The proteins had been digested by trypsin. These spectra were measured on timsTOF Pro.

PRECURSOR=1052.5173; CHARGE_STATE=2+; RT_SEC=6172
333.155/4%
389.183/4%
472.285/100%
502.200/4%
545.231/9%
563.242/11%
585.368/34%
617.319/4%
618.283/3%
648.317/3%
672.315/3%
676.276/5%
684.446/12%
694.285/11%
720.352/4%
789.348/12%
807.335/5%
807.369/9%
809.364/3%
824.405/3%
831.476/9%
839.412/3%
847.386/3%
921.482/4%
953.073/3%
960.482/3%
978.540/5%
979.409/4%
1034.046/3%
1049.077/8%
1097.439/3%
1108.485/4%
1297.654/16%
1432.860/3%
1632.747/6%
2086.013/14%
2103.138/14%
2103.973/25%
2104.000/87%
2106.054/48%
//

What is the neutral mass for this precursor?
Multiplying (m/z − 1.00728) by 2 gives a neutral mass of 2103.020 Da.

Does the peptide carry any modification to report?
Yes. The peptide carries the following: oxidation on M12.

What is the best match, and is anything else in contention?
NAFTEMLGDFFM[Oxidation]VIPSIR (high, 99%)

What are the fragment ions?
333.155 = b3; 472.285 = y4; 545.231 = b5-H2O; 563.242 = b5; 585.368 = y5; 676.276 = b6-H2O; 684.446 = y6; 694.285 = b6; 789.348 = b7-H2O; 807.369 = b7; 831.476 = y7; 978.540 = y8; 979.409 = b9; 1108.485 = b10-H2O; 1297.654 = y11; 1632.747 = b14

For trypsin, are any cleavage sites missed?
No site was missed.

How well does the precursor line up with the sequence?
Theoretical m/z = 1052.5157, thus error = +1.5 ppm.

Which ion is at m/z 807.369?
The ion at m/z 807.369 is b7, corresponding to the first 7 residues (NAFTEML), charge 1+.

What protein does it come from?
Carboxylic ester hydrolase (A0A8C1IEV1, Cyprinus carpio), residues 400 to 417; number of other genes with the same peptide: 3.